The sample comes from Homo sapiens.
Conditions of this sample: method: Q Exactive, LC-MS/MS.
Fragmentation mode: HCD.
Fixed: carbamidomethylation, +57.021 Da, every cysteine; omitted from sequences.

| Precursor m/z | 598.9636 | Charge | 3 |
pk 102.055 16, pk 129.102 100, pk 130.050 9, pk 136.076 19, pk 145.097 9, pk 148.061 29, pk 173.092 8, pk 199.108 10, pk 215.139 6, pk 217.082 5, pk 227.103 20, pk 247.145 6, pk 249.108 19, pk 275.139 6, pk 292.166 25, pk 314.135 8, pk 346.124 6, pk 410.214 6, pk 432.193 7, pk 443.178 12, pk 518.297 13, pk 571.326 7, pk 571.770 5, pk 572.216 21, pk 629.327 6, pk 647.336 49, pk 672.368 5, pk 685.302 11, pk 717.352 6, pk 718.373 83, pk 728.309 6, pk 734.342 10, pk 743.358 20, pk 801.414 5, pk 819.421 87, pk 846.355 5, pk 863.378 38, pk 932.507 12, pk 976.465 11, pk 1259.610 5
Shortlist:
1. YKPESEELTAERITE, very strong, 98%
Mods: none | Chemical formula: C77H123N19O30 | Theoretical neutral mass: 1793.8683 Da | Intensity explained: 82% | Bonds covered: 10 of 14 | Observed mass: 1793.869 Da | Residues whose order the peaks leave open: Y1-K2, P3-E6
Peaks accounted for: 148.061 [y1], 249.108 [y2], 518.297 [y4], 647.336 [y5], 718.373 [y6], 819.421 [y7], 410.214 [y7^2], 932.507 [y8], 292.166 [b2], 734.342 [b6], 863.378 [b7], 432.193 [b7^2], 976.465 [b8], 717.352 [b12^2], 130.050 [y1-H2O], 629.327 [y5-H2O], 801.414 [y7-H2O], 1259.610 [y11-H2O], 743.358 [y13-H2O^2], 275.139 [b2-NH3], 846.355 [b7-NH3], 145.097 [internal-TA-CO], 173.092 [internal-TA], 199.108 [internal-PE-CO], 215.139 [internal-LT], 217.082 [internal-ES], 227.103 [internal-PE], 314.135 [internal-PES], 346.124 [internal-ESE], 443.178 [internal-PESE], 572.216 [internal-PESEE], 685.302 [internal-PESEEL], 102.055 [imm E], 136.076 [imm Y]